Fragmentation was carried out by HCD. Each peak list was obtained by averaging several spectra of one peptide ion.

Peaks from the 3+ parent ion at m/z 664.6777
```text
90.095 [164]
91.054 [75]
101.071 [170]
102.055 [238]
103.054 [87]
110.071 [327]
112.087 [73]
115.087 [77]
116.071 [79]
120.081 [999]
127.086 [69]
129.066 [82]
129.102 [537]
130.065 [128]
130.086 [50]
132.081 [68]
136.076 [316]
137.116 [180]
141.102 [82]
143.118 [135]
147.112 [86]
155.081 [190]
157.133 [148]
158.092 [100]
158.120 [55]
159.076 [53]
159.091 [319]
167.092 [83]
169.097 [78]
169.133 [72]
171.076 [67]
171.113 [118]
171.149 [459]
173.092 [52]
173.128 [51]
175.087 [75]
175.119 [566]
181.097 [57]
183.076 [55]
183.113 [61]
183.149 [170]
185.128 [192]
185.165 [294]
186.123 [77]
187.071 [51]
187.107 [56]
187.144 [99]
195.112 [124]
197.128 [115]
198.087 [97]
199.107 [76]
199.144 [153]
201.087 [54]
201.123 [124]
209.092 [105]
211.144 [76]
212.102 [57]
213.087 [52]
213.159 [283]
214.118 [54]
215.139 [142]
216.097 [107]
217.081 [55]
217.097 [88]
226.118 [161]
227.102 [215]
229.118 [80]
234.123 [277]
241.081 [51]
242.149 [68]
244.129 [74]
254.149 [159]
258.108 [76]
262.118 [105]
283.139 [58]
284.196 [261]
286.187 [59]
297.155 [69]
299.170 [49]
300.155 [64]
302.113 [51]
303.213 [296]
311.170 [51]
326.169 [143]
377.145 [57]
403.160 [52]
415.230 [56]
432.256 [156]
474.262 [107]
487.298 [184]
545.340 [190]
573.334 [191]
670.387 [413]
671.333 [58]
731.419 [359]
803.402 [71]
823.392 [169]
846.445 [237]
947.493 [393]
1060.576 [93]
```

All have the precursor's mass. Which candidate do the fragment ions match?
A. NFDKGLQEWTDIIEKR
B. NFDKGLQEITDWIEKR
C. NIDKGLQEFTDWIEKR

B, sequence NFDKGLQEITDWIEKR. The matched b and y ions number 8 for A, 11 for B and 8 for C.

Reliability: very high
Fragment annotation: 101.071: Q immonium, 102.055: E immonium, 112.087: R-NH3 immonium, 120.081: F immonium, 158.092: y1-NH3, 159.091: W immonium, 175.119: y1, 234.123: a2, 262.118: b2, 286.187: y2-NH3, 299.170: internal GLQ, 303.213: y2, 377.145: b3, 403.160: internal TDW, 415.230: y3-NH3, 432.256: y3, 545.340: y4, 731.419: y5, 803.402: b7, 846.445: y6, 947.493: y7, 1060.576: y8